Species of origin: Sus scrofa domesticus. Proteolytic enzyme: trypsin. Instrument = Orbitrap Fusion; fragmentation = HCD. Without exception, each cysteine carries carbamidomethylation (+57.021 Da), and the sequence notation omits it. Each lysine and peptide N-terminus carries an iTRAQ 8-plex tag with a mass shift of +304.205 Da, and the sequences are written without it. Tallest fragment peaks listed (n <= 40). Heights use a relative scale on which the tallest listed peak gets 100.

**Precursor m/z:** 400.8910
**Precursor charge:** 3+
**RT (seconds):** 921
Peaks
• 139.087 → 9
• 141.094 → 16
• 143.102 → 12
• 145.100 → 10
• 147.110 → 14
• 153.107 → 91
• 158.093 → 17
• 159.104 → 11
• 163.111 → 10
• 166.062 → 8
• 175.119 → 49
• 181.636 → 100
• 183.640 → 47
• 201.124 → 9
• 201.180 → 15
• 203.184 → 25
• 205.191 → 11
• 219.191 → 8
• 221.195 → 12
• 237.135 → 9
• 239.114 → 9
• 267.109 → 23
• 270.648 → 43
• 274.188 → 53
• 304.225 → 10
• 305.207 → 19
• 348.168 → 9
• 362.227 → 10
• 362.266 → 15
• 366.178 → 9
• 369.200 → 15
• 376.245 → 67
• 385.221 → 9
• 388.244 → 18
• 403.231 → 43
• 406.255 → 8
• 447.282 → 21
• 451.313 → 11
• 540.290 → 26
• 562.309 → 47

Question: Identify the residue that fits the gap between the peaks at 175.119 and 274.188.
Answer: Spacing 99.069 -> valine (V), residue mass 99.068.

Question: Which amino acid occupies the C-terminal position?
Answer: It is arginine (R).

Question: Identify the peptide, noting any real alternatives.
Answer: AADVHEVR
Estimated confidence: 99%

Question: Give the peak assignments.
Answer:
158.093: y1-NH3
175.119: y1
270.648: y4++
274.188: y2
348.168: VHE-H2O internal
366.178: VHE internal
385.221: y3-H2O
403.231: y3
540.290: y4
562.309: b3

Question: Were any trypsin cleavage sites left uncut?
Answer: Missed sites: 0.

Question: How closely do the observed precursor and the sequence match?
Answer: The m/z calculates to 400.8928, so the error is -4.5 ppm.

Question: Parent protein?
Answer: Pyruvate kinase (PKM, A0A0B8S031), residues 248 to 255.